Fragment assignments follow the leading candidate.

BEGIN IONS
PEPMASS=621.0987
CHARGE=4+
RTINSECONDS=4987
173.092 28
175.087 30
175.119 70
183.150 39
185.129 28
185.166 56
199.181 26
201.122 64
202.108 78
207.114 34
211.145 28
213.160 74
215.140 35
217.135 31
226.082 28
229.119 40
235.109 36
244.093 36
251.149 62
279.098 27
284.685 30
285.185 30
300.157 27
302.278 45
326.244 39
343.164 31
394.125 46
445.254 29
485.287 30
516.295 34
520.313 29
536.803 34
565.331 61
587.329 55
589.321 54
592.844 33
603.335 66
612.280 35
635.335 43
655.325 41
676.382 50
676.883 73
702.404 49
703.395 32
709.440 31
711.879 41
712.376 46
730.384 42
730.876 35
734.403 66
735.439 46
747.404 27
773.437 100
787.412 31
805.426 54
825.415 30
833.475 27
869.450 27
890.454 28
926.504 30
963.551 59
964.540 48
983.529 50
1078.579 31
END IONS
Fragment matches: -
Candidates: unassigned

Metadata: The sample was digested using trypsin. Data were collected with HCD fragmentation on Q Exactive HF-X.